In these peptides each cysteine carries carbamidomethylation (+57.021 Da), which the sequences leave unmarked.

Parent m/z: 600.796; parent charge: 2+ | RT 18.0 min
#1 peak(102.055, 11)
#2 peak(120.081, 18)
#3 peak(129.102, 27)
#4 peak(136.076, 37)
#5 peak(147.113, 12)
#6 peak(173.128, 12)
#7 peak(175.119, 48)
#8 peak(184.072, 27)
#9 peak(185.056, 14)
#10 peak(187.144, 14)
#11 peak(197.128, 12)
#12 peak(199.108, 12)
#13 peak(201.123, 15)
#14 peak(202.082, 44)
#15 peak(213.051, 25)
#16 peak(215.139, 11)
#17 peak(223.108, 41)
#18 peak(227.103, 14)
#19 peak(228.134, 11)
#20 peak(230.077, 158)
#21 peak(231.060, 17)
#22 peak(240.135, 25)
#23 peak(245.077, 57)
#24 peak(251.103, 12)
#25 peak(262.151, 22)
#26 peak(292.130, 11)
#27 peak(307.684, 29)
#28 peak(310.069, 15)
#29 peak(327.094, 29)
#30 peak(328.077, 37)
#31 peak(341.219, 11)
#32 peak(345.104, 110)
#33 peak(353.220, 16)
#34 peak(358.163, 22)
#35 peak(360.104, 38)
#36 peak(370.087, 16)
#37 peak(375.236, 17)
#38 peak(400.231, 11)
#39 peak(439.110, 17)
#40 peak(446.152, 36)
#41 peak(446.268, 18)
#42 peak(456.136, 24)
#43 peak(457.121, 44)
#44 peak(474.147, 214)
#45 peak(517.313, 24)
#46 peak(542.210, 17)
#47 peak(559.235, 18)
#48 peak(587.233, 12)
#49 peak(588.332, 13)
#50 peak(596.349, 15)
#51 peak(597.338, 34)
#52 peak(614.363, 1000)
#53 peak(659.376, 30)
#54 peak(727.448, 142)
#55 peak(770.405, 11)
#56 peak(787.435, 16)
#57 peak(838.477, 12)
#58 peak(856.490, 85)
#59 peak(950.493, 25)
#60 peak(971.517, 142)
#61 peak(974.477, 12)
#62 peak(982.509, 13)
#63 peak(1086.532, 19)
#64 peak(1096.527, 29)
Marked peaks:
y1: 147.11
y5: 588.33
y6: 659.38
y7: 787.44
y8: 950.49
b2: 251.10
y1-H2O: 129.10
y2-NH3: 201.12
y7-NH3: 770.41
y9-NH3: 1096.53
a2: 223.11
imm E: 102.06
imm Y: 136.08
Candidate: SYYQALEQAK - high
Molecular formula: C54H81N13O18
Explained intensity: 9%
Bonds covered: 5 of 9
Source protein: Methyl-accepting chemotaxis protein (VC_A0663, Q9KLS8)
Residues: 132-141
Protein's organism: Vibrio cholerae

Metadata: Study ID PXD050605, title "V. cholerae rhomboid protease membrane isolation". Species sampled: Vibrio cholerae O1 biovar El Tor str. N16961. Conditions of this sample: strain: N16961; material: membrane fraction; fraction: gel band 10. Enzymatic digestion was performed using trypsin. Spectra from Orbitrap Fusion Lumos.